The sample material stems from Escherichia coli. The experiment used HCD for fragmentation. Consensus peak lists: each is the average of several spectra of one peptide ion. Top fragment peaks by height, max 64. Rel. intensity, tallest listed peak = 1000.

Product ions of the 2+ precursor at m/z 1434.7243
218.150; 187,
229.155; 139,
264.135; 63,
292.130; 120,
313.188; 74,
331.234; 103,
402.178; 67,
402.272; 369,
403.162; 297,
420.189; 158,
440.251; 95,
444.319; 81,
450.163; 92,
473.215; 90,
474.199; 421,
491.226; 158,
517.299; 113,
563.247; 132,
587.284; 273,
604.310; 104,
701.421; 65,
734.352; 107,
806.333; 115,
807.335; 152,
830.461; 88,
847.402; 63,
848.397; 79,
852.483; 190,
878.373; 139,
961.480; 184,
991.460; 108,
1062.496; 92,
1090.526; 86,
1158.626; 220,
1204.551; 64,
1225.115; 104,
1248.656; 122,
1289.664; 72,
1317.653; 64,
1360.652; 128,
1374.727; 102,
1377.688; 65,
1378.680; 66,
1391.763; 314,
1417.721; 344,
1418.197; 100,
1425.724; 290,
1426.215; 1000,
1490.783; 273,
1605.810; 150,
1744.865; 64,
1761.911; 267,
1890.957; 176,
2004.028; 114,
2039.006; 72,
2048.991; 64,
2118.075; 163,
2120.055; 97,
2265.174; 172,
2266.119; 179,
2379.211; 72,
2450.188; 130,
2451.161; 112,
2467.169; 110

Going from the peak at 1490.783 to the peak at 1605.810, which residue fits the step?
The difference is 115.027, which corresponds to aspartate (D), residue mass 115.027.

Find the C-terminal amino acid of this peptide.
Residue: lysine (K).

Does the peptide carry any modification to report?
No modification to report.

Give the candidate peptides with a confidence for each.
QYQALFNLEGVDLEFRDEALDAIAK - 99%

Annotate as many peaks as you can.
218.150,y2
264.135,a2
292.130,b2
313.188,QAL internal
331.234,y3
402.178,b3-H2O
402.272,y4
403.162,b3-NH3
420.189,b3
473.215,b4-H2O
474.199,b4-NH3
491.226,b4
517.299,y5
587.284,b5-NH3
604.310,b5
701.421,y7
734.352,b6-NH3
830.461,y8
847.402,b7-H2O
848.397,b7-NH3
961.480,b8-NH3
1090.526,b9-NH3
1248.656,y11
1317.653,b23-NH3 2+
1360.652,b12-H2O
1377.688,y12
1378.680,b12
1425.724,precursor-H2O 2+
1426.215,precursor-NH3 2+
1490.783,y13
1605.810,y14
1744.865,y16-NH3
1761.911,y16
1890.957,y17
2004.028,y18
2039.006,b17
2118.075,y19
2265.174,y20
2450.188,b21-NH3
2451.161,b21-NH3 M+1
2467.169,b21

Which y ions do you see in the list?
y2, y3, y4, y5, y7, y8, y11, y12, y13, y14, y16, y17, y18, y19 and y20.

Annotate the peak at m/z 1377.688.
You are looking at y12 at m/z 1377.688, which corresponds to the last 12 residues (EFRDEALDAIAK), charge 1+.

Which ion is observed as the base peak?
Peak at m/z 1426.215, assigned precursor-NH3 2+: the whole peptide after loss of ammonia.

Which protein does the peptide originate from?
ATP-dependent Clp protease ATP-binding subunit ClpX (clpX, P0A6H1), residues 336 to 360.